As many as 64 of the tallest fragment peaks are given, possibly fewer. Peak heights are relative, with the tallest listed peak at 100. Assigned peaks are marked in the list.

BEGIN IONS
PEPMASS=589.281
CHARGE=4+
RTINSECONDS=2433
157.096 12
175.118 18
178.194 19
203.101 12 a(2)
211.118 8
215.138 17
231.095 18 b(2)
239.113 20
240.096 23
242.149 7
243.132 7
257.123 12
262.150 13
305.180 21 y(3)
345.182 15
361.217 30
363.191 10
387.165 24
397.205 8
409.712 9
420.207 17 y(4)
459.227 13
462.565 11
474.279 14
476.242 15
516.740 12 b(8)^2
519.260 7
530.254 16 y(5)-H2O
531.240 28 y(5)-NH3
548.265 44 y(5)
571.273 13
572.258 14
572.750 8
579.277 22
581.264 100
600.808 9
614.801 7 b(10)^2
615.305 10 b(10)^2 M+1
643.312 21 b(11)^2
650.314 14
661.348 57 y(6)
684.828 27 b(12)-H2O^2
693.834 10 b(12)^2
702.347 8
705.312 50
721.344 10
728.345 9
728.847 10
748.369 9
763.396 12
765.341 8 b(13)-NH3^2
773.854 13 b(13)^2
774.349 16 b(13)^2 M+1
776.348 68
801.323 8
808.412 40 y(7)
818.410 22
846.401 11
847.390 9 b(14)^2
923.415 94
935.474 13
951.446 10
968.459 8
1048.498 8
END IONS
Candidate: TEMKQEREPVGTC(cam)FLQDGTK (prob. 0.99)
Calculated mass: 2353.1042 Da | Bonds covered: 10 of 19 | Species: Homo sapiens | Precursor neutral mass: 2353.095 Da | Residues the ladder does not order: T1-E2, M3-E8, P9-V10, G18-K20

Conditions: The sample was obtained from Homo sapiens. Sample conditions: material: retinal pigment epithelium, organelle-enriched fraction; clinical group: no AMD (Minnesota Grading System stage 1). Protease for the digest: trypsin. The mass spectrometer was Orbitrap Fusion Lumos.